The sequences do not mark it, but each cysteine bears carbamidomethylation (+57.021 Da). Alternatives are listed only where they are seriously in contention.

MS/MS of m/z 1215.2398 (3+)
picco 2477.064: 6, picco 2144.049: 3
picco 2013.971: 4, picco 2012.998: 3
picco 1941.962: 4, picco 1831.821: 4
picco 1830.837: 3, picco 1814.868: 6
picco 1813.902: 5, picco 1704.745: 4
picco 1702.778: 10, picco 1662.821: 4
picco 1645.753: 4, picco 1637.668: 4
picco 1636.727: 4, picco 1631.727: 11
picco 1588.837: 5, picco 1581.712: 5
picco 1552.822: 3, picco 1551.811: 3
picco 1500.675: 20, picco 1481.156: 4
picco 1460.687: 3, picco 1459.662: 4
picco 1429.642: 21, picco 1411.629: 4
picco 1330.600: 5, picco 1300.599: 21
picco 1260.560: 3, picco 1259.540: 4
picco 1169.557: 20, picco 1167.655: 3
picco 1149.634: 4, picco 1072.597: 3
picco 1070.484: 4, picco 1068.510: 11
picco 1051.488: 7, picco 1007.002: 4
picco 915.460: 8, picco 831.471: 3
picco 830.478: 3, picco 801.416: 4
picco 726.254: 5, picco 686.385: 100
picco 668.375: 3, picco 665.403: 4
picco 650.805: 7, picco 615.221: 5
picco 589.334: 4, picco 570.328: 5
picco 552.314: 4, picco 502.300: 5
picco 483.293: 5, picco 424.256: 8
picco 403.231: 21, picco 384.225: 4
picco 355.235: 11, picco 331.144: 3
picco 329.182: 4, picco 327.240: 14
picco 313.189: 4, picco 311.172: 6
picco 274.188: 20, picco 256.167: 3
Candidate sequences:
- VAAIQSIFISHPTGEMMQAMAEMTH(+15.99)NDPSVEVR | 90%
- VAAIQSIFISHPTGEMMQAMAEM(+15.99)THNDPSVEVR | 10%
Positional isomers that this scan does not fully resolve.
PTMs: oxidation on H25
Molecular formula: C154H247N43O51S4
Monoisotopic mass: 3642.6939 Da
Precursor mass error: +1.0 ppm
Share of listed intensity explained: 81%
Neutral mass: 3642.698 Da
Order not fixed by the main ion series: V1-I4, I9-H11, P12-E15, V32-R33
Marked peaks (first sequence): int(AAI) 256.17, y2 274.19, int(IQS-H2O) 311.17, int(AIQ) 313.19, a4 327.24, int(IQS) 329.18, int(MQA) 331.14, b4 355.24, int(AAIQ) 384.23, y3 403.23, b5 483.29, y4 502.30, b6-H2O 552.31, b6 570.33, y5 589.33, y11 2+ 650.81, b7-H2O 665.40, y6-H2O 668.38, y6 686.39, y7 801.42, b8 830.48, y8 915.46, b19 2+ 1007.00, y9-NH3 1051.49, y9 1068.51, b11-H2O 1149.63, b11 1167.66, y10 1169.56, y11 1300.60, y12-H2O 1411.63, y12 1429.64, y26 2+ 1481.16, y13 1500.68, b15 1551.81, b15 M+1 1552.82, y14 1631.73, y29-NH3 2+ 1636.73, b17 1813.90, y16 1830.84, b18 1941.96, b19 2013.00, b20 2144.05, y22 2477.06

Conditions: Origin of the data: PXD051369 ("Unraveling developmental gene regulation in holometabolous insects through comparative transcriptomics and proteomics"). Source species: Bombyx mori. Sample details: material: whole animal; time: egg, freshly laid (white); stage: egg. The sample was digested using trypsin. Spectra from Orbitrap Exploris 480, fragmentation method HCD.